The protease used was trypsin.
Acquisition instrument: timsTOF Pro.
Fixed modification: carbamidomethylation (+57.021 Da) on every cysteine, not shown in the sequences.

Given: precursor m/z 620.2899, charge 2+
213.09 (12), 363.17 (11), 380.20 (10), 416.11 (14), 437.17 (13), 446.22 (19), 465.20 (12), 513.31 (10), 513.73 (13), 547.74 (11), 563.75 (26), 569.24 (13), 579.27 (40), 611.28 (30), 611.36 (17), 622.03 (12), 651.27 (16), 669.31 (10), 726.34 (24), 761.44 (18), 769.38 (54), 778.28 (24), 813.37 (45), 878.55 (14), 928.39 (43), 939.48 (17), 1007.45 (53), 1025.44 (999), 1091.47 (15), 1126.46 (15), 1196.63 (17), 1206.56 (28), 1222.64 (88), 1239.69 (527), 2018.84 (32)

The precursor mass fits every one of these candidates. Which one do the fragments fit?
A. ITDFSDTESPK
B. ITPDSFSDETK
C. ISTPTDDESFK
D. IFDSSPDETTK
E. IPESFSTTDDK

ITPDSFSDETK, candidate B. In terms of matched b and y ions, the counts are 2 for A, 6 for B, 1 for C, 1 for D and 3 for E.

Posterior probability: 99%
Marked peaks: 1025.44 y9 | 1007.45 y9-H2O | 813.37 y7 | 928.39 y8 | 579.27 y5 | 611.28 precursor-H2O 2+ | 563.75 y10 2+ | 726.34 y6 | 213.09 internal PD